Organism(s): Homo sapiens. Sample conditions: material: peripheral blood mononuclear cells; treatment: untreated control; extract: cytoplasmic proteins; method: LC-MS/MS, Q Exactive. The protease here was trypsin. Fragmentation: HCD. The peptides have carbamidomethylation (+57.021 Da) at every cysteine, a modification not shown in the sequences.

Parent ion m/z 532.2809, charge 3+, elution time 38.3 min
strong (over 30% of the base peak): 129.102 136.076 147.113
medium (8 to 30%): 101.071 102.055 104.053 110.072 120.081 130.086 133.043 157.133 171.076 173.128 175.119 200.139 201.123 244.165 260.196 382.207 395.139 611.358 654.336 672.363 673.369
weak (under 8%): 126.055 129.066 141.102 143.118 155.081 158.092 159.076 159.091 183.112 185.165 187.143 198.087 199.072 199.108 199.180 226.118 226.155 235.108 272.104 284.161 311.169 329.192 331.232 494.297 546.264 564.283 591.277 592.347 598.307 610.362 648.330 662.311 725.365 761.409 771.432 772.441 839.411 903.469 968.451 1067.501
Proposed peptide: QSLAKVENACYALK
Estimated confidence: 99%
Modified residues: only the fixed ones; Molecular formula: C69H115N19O22S; Precursor error: +1.5 ppm; Explained intensity: 50%; Cleavages seen: 10 of 13; Source protein: Translin-associated protein X (TSNAX, Q99598); Observed mass: 1593.821 Da; Residues whose order the peaks leave open: Q1-A4
Peak assignments: a(1) at 101.071; E immonium at 102.055; y(1)-H2O at 129.102; y(1)-NH3 at 130.086; C(cam) immonium at 133.043; Y immonium at 136.076; y(1) at 147.113; b(2)-H2O at 198.087; b(2)-NH3 at 199.072; y(2) at 260.196; b(3)-H2O at 311.169; y(3) at 331.232; b(4)-H2O at 382.207; int. ACY at 395.139; y(4) at 494.297; y(10) 2+ at 598.307; b(6)-NH3 at 610.362; y(5) at 654.336; y(6) at 725.365; y(7) at 839.411; y(8) at 968.451; y(9) at 1067.501